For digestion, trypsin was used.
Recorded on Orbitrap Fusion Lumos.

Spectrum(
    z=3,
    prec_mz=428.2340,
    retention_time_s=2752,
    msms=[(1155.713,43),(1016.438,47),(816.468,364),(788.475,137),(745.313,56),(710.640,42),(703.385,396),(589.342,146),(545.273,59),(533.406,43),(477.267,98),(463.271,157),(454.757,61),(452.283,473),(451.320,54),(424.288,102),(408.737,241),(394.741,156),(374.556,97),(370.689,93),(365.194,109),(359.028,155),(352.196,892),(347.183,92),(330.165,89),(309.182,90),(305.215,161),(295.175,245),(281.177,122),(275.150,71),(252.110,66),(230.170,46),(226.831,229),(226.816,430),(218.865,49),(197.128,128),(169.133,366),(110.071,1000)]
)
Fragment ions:
330.17 y3 +PVD
452.28 b1 +(tmtpro)-F
589.34 b2 +H
295.18 b2++
703.39 b3 +N
352.20 b3++
816.47 b4 +I
408.74 b4++
477.27 b5++ +H
424.29 a1
788.48 a4
169.13 internal-PV-CO
197.13 internal-PV
252.11 internal-HN
365.19 internal-HNI
110.07 immonium H
305.22 tag ion
Candidate peptides: {"(tmtpro)-FHNIHPVD": "very likely, 95%"}
Modified residues: a TMTpro tag on the N-terminus; Precursor mass error: +0.9 ppm; Explained intensity: 70%; Bond coverage: 5 of 7; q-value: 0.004; Source protein: Amino acid ABC transporter, periplasmic amino acid-binding (Bd2089, Q6MLC3); Protein positions: 249-256; Observed mass: 1281.680 Da; Specificity: one end was not made by the enzyme; Order not fixed by the main ion series: P6-D8